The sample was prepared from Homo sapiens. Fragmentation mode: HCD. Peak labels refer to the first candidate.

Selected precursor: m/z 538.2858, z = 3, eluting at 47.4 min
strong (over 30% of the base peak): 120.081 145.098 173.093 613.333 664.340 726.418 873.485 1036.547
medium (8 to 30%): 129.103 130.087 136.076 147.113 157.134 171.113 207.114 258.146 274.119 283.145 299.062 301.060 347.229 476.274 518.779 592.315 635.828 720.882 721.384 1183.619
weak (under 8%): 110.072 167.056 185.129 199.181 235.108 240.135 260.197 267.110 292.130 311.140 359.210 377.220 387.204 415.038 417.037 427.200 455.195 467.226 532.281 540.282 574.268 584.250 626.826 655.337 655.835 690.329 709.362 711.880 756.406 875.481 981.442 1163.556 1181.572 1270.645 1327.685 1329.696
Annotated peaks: 147.113 -> y1 +K, 260.197 -> y2 +L, 347.229 -> y3 +S, 476.274 -> y4 +E, 613.333 -> y5 +H, 726.418 -> y6 +L, 873.485 -> y7 +F, 1036.547 -> y8 +Y, 518.779 -> y8^2+, 1183.619 -> y9 +F, 592.315 -> y9^2+, 1270.645 -> y10 +S, 635.828 -> y10^2+, 664.340 -> y11^2+ +G, 720.882 -> y12^2+ +L, 756.406 -> y13^2+ +A, 173.093 -> b2 +TA, 129.103 -> y1-H2O, 130.087 -> y1-NH3, 626.826 -> y10-H2O^2+, 655.337 -> y11-H2O^2+, 711.880 -> y12-H2O^2+, 145.098 -> a2, 532.281 -> p-H2O^3+, 157.134 -> internal-AL-CO, 171.113 -> internal-LG, 185.129 -> internal-AL, 207.114 -> internal-SF-CO, 235.108 -> internal-SF, 240.135 -> internal-LGS-H2O, 258.146 -> internal-LGS, 267.110 -> internal-HE, 274.119 -> internal-GSF-H2O, 283.145 -> internal-FY-CO, 292.130 -> internal-GSF, 311.140 -> internal-FY, 455.195 -> internal-GSFY, 467.226 -> internal-LHES, 110.072 -> imm H, 120.081 -> imm F, 136.076 -> imm Y, 655.835 -> y11-H2O^2+ isotope, 721.384 -> y12^2+ isotope
Sequences that fit:
1. TALGSFYFLHESLK	99%
Modified residues: none; Molecular formula: C77H113N17O21; Intensity explained: 86%; Protein: Inositol polyphosphate-5-phosphatase A (INPP5A, Q14642); Position in protein: 102-115; Protein's organism: Homo sapiens; Neutral mass: 1611.836 Da; Order not shown by the fragments: none